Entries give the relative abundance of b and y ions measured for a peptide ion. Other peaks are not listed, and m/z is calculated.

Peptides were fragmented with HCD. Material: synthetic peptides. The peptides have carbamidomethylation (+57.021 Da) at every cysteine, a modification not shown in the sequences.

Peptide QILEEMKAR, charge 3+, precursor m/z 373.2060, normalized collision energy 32
175.119	51	y(1)+
187.629	5	y(3)++
242.150	3	b(2)+
246.156	92	y(2)+
253.149	28	y(4)++
317.671	6	y(5)++
374.251	100	y(3)+
382.192	21	y(6)++
438.734	22	y(7)++
505.292	70	y(4)+
634.334	72	y(5)+
763.377	45	y(6)+
876.461	4	y(7)+

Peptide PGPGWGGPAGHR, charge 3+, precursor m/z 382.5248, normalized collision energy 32
155.081	35	b(2)+
175.119	61	y(1)+
269.148	66	y(5)++
297.659	10	y(6)++
309.156	16	b(4)+
312.178	9	y(2)+
369.199	63	y(3)+
440.236	100	y(4)+
447.720	6	y(9)++
495.235	6	b(5)+
496.246	6	y(10)++
537.289	69	y(5)+
552.257	12	b(6)+
594.311	23	y(6)+
609.278	24	b(7)+
651.332	47	y(7)+
837.411	5	y(8)+
894.433	12	y(9)+

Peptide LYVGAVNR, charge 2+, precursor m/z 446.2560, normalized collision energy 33
175.119	10	y(1)+
277.155	25	b(2)+
289.162	3	y(2)+
388.230	5	y(3)+
459.267	7	y(4)+
516.289	76	y(5)+
615.357	100	y(6)+
778.421	18	y(7)+

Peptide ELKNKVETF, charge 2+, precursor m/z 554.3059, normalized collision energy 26
166.086	50	y(1)+
243.134	12	b(2)+
267.134	100	y(2)+
433.243	75	y(7)++
471.766	50	b(8)++
489.785	88	y(8)++
623.340	12	y(5)+
712.435	25	b(6)+
737.383	75	y(6)+
841.478	62	b(7)+
865.478	62	y(7)+

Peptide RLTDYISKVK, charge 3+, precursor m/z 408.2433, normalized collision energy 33
147.113	16	y(1)+
231.158	2	y(4)++
246.181	16	y(2)+
270.192	6	b(2)+
287.700	1	y(5)++
371.240	6	b(3)+
374.276	3	y(3)+
461.308	38	y(4)+
486.267	100	b(4)+
538.809	1	b(9)++
574.392	12	y(5)+
649.330	37	b(5)+
762.414	3	b(6)+

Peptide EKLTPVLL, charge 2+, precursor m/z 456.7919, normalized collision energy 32
132.102	100	y(1)+
245.186	74	y(2)+
258.145	15	b(2)+
285.168	8	b(5)++
334.703	2	b(6)++
371.229	28	b(3)+
441.307	8	y(4)+
472.277	25	b(4)+
569.329	11	b(5)+
668.398	67	b(6)+
781.482	14	b(7)+

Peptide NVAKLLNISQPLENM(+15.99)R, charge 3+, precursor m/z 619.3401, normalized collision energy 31
214.119	24	b(2)+
285.156	6	b(3)+
388.192	49	y(6)++
433.777	2	b(8)++
436.197	7	y(3)+
526.335	2	b(5)+
565.240	16	y(4)+
639.419	8	b(6)+
678.324	10	y(5)+
753.462	28	b(7)+
775.377	100	y(6)+
821.951	5	y(14)++
866.546	7	b(8)+
903.435	9	y(7)+
953.578	3	b(9)+
990.467	9	y(8)+
1081.636	2	b(10)+

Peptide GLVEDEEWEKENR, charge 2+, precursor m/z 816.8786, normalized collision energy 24
270.181	25	b(3)+
289.162	50	y(2)+
418.204	50	y(3)+
546.299	50	y(4)+
617.770	25	y(9)++
675.342	25	y(5)+
682.292	75	y(10)++
731.826	100	y(11)++
861.421	50	y(6)+
990.464	25	y(7)+
1119.506	50	y(8)+
1234.533	50	y(9)+
1363.576	75	y(10)+

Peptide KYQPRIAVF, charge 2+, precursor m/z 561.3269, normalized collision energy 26
166.086	32	y(1)+
265.155	12	y(2)+
292.166	19	b(2)+
415.748	2	y(7)++
420.224	24	b(3)+
429.253	17	b(7)++
478.787	75	b(8)++
497.279	3	y(8)++
673.378	2	b(5)+
702.430	92	y(6)+
786.462	2	b(6)+
830.488	75	y(7)+
857.499	12	b(7)+
956.568	14	b(8)+
993.552	100	y(8)+

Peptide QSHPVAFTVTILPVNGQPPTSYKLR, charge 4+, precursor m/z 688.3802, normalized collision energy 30
175.119	6	y(1)+
353.157	2	b(3)+
434.719	7	b(8)++
481.277	20	y(8)++
484.253	6	b(9)++
486.268	14	y(13)+++
523.963	3	y(14)+++
534.777	15	b(10)++
549.278	3	b(5)+
573.817	7	y(10)++
620.315	6	b(6)+
630.838	14	y(11)++
680.373	7	y(12)++
728.899	100	y(13)++
767.383	14	b(7)+
785.441	25	y(14)++
841.983	5	y(15)++
864.494	11	y(7)+
868.431	14	b(8)+
892.507	5	y(16)++
961.547	89	y(8)+
967.500	10	b(9)+
1068.547	10	b(10)+
1089.605	5	y(9)+
1146.627	9	y(10)+
1181.631	3	b(11)+
1260.670	9	y(11)+
1294.715	3	b(12)+

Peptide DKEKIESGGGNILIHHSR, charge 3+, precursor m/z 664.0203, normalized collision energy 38
175.119	28	y(1)+
200.109	3	y(3)++
244.129	16	b(2)+
262.151	26	y(2)+
268.638	30	y(4)++
325.180	7	y(5)++
373.172	23	b(3)+
381.722	6	y(6)++
399.210	64	y(3)+
438.264	3	y(7)++
501.267	10	b(4)+
536.269	100	y(4)+
552.307	2	y(10)++
558.270	18	b(11)++
580.818	5	y(11)++
614.351	9	b(5)+
614.812	4	b(12)++
624.334	8	y(12)++
649.353	86	y(5)+
688.855	6	y(13)++
743.393	12	b(6)+
745.397	11	y(14)++
762.437	73	y(6)+
809.445	4	y(15)++
830.425	3	b(7)+
875.521	10	y(7)+
887.447	2	b(8)+
944.468	2	b(9)+
989.564	4	y(8)+
1001.490	8	b(10)+
1046.585	3	y(9)+
1103.607	4	y(10)+
1115.533	19	b(11)+
1160.628	7	y(11)+
1228.617	4	b(12)+
1247.660	7	y(12)+
1341.701	3	b(13)+
1376.703	2	y(13)+